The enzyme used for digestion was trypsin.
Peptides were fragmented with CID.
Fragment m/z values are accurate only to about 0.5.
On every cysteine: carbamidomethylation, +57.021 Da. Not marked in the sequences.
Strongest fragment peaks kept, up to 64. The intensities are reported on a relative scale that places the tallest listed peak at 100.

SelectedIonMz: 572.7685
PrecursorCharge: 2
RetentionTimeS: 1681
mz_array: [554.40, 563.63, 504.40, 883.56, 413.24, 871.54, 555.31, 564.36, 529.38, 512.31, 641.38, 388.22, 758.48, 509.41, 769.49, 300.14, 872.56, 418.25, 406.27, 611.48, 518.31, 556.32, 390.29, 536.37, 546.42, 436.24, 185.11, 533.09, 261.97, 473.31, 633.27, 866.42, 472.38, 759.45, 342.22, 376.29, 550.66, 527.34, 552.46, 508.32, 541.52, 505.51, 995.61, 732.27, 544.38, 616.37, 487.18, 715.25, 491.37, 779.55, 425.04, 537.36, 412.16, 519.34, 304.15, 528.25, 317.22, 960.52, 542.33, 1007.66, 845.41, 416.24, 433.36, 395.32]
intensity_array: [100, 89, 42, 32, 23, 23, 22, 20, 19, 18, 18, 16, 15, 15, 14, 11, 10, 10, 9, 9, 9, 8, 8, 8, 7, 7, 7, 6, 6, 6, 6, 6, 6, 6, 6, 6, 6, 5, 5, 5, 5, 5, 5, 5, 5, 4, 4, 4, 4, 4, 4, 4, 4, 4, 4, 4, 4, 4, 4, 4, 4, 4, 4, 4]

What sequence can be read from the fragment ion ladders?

The precursor at m/z 572.7685 with charge 2+ has a neutral mass of 1143.522 Da.

y ions read from the C-terminal end; the starting point is water plus a proton (19.018):
y? 185.11: +166.09 = residues left unassigned
y? 300.14: +115.03 = D
y? 413.24: +113.10 = L/I
y? 512.31: +99.07 = V
y? 641.38: +129.07 = E
y? 769.49: +128.11 = K/Q
y? 883.56: +114.07 = N
From the final y ion to the whole peptide (MH+): 260.97 = a gap that may be C(+57.02) + T, or F + N, or M(+15.99) + N (this step gives no order)

The b series goes from the N-terminus, and its starting value is a proton (1.007):
b? 504.40: +503.39 = residues left unassigned
b? 633.27: +128.87 = E
b? 732.27: +99.00 = V
b? 845.41: +113.14 = L/I
b? 960.52: +115.11 = D
Gap from the last b ion to MH+ - H2O: 166.00 = residues left unassigned

These singly charged ions give only part of the sequence: [260.97]N(K/Q)EVLD[166.09]. Leu and Ile weigh the same, so both are written L.

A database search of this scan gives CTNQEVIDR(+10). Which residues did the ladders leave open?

260.97 Da is C(cam)T, whose residues add up to 261.078.
166.09 Da is R(+10), whose residues add up to 166.109.
The whole peptide comes to 1143.522 Da, against 1143.522 measured.

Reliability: very high
Matched peaks:
m/z 185.11: y1
m/z 300.14: y2
m/z 395.32: y3-H2O
m/z 413.24: y3
m/z 487.18: b4-NH3
m/z 504.40: b4
m/z 505.51: b4 iso1
m/z 512.31: y4
m/z 563.63: precursor-H2O 2+
m/z 633.27: b5
m/z 641.38: y5
m/z 715.25: b6-NH3
m/z 732.27: b6
m/z 769.49: y6
m/z 845.41: b7
m/z 866.42: y7-NH3
m/z 883.56: y7
m/z 960.52: b8